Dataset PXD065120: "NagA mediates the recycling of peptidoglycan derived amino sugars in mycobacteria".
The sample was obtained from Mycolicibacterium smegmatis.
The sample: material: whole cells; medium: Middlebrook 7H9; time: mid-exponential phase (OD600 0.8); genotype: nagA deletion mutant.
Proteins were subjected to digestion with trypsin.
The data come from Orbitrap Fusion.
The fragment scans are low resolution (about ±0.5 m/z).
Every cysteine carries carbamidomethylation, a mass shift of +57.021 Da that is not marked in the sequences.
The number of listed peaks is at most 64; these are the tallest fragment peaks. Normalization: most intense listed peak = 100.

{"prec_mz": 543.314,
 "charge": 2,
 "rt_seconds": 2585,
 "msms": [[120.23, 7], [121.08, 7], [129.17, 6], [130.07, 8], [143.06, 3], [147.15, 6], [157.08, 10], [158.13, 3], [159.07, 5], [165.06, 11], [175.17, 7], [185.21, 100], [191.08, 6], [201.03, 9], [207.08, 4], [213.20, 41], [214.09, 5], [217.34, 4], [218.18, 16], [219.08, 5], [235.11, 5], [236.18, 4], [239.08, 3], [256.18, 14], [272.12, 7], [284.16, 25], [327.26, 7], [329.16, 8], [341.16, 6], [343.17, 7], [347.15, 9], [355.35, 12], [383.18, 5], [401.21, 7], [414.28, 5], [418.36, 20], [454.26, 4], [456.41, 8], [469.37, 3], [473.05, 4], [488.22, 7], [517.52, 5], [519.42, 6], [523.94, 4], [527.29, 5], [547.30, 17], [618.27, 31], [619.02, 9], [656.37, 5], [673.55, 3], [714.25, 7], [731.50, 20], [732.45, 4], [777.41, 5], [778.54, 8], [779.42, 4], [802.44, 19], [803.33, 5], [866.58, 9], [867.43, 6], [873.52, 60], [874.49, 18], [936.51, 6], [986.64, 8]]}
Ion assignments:
147.15  y1 +K
218.18  y2 +A
347.15  y3 +E
418.36  y4 +A
547.30  y5 +E
618.27  y6 +A
731.50  y7 +I
802.44  y8 +A
873.52  y9 +A
986.64  y10 +L
213.20  b2 +VL
284.16  b3 +A
355.35  b4 +A
129.17  y1-H2O
130.07  y1-NH3
201.03  y2-NH3
329.16  y3-H2O
401.21  y4-NH3
185.21  a2
256.18  a3
327.26  a4
732.45  y7 isotope
803.33  y8 isotope
874.49  y9 isotope
Match: VLAAIAEAEAK
Estimated confidence: 99%
Mods: none; Explained intensity: 67%; Backbone bonds with an ion: 10 of 10; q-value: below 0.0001; Residues the ladder does not order: none